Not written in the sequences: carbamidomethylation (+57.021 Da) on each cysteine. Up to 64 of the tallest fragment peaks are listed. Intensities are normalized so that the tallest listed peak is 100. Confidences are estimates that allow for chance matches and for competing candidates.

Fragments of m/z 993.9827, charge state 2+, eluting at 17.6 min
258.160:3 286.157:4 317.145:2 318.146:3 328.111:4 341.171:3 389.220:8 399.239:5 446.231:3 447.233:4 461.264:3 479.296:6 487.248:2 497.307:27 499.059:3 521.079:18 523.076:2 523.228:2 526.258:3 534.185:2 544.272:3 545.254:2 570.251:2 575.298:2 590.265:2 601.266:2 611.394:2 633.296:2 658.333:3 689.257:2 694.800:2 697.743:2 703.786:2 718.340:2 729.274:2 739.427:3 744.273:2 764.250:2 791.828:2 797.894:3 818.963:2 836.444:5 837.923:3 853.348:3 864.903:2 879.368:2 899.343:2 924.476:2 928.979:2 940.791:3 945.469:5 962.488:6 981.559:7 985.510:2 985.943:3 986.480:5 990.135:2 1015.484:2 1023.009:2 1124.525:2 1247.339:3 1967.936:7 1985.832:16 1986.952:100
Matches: {"LM[+15.9949]GVDSEEEEIELPPGVK": 0.60}
Peak labels:
mz,ion
497.307,y5
739.427,y7
981.559,y9
318.146,b3
601.266,b6-18
1986.952,parent

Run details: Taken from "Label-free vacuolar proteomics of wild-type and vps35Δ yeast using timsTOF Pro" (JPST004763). Biological source: Saccharomyces cerevisiae. The digestion used trypsin. Spectra were acquired on timsTOF Pro.